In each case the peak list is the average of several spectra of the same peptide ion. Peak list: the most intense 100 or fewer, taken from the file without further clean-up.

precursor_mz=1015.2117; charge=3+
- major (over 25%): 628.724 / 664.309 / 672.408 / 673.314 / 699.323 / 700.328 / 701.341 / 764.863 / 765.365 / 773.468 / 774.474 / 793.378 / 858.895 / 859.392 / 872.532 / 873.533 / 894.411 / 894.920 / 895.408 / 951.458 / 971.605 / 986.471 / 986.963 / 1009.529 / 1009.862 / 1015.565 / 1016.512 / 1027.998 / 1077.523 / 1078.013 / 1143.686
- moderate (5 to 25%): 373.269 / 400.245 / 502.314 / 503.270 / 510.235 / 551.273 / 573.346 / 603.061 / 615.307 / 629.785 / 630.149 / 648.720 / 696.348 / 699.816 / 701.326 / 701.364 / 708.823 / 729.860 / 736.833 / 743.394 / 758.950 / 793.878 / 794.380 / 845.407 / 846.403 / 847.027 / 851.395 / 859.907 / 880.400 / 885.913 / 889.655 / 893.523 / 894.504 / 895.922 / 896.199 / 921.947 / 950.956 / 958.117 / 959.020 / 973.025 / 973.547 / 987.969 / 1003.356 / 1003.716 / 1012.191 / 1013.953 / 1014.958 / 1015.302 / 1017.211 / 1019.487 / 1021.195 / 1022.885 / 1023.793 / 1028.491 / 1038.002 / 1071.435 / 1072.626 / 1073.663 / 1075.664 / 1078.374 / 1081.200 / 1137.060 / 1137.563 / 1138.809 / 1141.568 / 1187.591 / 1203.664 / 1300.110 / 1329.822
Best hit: YMQLHNEVELSALGMAIATVVTVAEILK
Estimated confidence: confident, 99%
Modified residues: none
Formula: C136H227N33O41S2
Intensity explained: 52%
Peaks accounted for: 373.269: y3; 502.314: y4; 510.235: internal MQLH; 573.346: y5; 664.309: b11-NH3++; 672.408: y6; 673.314: b5; 699.323: b12-H2O++; 699.816: b12-H2O++ M+1; 764.863: b13++; 765.365: b13++ M+1; 773.468: y7; 793.378: b14++; 793.878: b14++ M+1; 794.380: b14++ M+2; 858.895: b15++; 872.532: y8; 873.533: y8 M+1; 885.913: b16-NH3++; 894.411: b16++; 894.920: b16++ M+1; 895.408: b16++ M+2; 895.922: b16++ M+3; 950.956: b17++; 951.458: b17++ M+1; 971.605: y9; 986.471: b18++; 986.963: b18++ M+1; 1009.529: precursor-NH3+++; 1009.862: precursor-NH3+++ M+1; 1027.998: b19-H2O++; 1028.491: b19-H2O++ M+1; 1072.626: y10; 1077.523: b20-H2O++; 1078.013: b20-H2O++ M+1; 1143.686: y11

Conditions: The sample analysed here came from Zea mays. Fragmentation used: CID.